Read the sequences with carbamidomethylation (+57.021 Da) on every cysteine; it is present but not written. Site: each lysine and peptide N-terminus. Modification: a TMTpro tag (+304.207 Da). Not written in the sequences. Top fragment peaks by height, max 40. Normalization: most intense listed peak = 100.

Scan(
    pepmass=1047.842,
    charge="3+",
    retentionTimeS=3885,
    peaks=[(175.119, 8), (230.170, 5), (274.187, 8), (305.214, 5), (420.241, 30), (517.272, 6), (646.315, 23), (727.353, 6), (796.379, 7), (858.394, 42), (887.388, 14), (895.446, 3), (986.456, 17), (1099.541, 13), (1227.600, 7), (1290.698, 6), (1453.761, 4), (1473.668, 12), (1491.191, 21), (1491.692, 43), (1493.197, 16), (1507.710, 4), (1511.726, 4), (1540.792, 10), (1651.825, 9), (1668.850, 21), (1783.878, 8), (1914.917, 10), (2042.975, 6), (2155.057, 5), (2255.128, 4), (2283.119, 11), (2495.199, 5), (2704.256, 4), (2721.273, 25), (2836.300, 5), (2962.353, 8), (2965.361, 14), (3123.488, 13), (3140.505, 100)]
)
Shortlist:
* N[+0.9840]GSYCVLQMDQSYKPDENEVR, probability 99%
Chemical formula: C121[13C]14H211N31[15N]4O46S2
Monoisotopic mass: 3140.5040 Da
Cleavages seen: 16 of 20
Source protein: Bifunctional purine biosynthesis protein ATIC (Atic, O35567)
Location: 359-379
Species: Rattus norvegicus
Order not shown by the fragments: G2-Y4, P15-D16, N18-E19
Assigned peaks:
175.119: y1+ +R
274.187: y2+ +V
517.272: y4+ +NE
646.315: y5+ +E
858.394: y7+ +PD
1290.698: y8+ +K
1453.761: y9+ +Y
1540.792: y10+ +S
1668.850: y11+ +Q
1783.878: y12+ +D
1914.917: y13+ +M
2042.975: y14+ +Q
2255.128: y16+ +VL
420.241: b1+ +N[+0.9840]
727.353: b4+ +GSY
887.388: b5+ +C
986.456: b6+ +V
1099.541: b7+ +L
1227.600: b8+ +Q
1473.668: b10+ +MD
1651.825: y11-NH3+
2704.256: y20-H2O+
2721.273: b18-H2O+
305.214: cleaved tag

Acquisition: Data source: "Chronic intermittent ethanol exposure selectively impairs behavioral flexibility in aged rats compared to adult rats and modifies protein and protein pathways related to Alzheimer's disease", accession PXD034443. The sample under study is from Rattus norvegicus. enzyme=trypsin. Data acquired on Q Exactive HF.